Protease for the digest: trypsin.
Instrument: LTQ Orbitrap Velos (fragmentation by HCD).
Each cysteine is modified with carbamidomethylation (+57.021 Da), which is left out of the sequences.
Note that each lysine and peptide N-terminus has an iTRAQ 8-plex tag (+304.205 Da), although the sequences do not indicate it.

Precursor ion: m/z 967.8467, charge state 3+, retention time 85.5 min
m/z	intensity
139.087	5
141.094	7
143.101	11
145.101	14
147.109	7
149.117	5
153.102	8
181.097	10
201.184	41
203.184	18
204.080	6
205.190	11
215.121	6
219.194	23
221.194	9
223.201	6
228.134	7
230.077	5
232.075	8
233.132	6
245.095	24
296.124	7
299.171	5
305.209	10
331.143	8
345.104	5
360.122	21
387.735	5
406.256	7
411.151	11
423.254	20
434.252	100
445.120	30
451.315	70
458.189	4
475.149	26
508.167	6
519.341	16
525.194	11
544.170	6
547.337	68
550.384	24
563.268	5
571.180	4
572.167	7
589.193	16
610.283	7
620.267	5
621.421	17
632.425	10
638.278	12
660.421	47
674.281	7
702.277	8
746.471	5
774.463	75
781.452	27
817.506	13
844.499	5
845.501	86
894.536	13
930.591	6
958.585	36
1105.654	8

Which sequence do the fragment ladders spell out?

The precursor ion at m/z 967.8467 carries charge 3+, so its neutral mass is 2900.518 Da.

y ladder from the C-terminus, baseline water + proton = 19.018:
y1 451.315: +432.297 = K(+304.21)
y2 550.384: +99.069 = V
y3 621.421: +71.037 = A
y4 781.452: +160.031 = C(+57.02)
y5 894.536: +113.084 = L/I
How far from the last y ion to MH+? 2006.99 = an unassigned stretch

b series, read from the N-terminus, beginning at a proton (1.007):
b1 434.252: +433.245 = E with the terminal +304.21
b2 547.337: +113.085 = L/I
b3 660.421: +113.084 = L/I
b4 774.463: +114.042 = N
b5 845.501: +71.038 = A
b6 958.585: +113.084 = L/I
b7 1105.654: +147.069 = F

b 1105.654 plus y 894.536 differs from the neutral mass plus two protons by 902.34 = an unassigned stretch

So far the sequence reads ELLNALF[902.34]LCAVK, with masses in place of the unread parts. L = Leu or Ile.

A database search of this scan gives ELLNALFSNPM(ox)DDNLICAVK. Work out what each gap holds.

- SNPM(ox)DDNL: calculated 902.344, observed 902.34
The peptide's calculated mass is 2900.524 Da.

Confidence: very high, 99%
Assigned peaks: 204.080 -> int CA-CO | 228.134 -> int LN | 230.077 -> int DN | 232.075 -> int CA | 245.095 -> int PM(ox) | 299.171 -> int LNA | 305.209 -> intact tag | 331.143 -> int CAV | 345.104 -> int DDN | 360.122 -> int PM(ox)D | 406.256 -> a(1) | 434.252 -> b(1) | 451.315 -> y(1) | 458.189 -> int DDNL | 475.149 -> int PM(ox)DD | 519.341 -> a(2) | 547.337 -> b(2) | 550.384 -> y(2) | 589.193 -> int PM(ox)DDN | 621.421 -> y(3) | 632.425 -> a(3) | 660.421 -> b(3) | 702.277 -> int PM(ox)DDNL | 746.471 -> a(4) | 774.463 -> b(4) | 781.452 -> y(4) | 817.506 -> a(5) | 845.501 -> b(5) | 894.536 -> y(5) | 930.591 -> a(6) | 958.585 -> b(6) | 1105.654 -> b(7)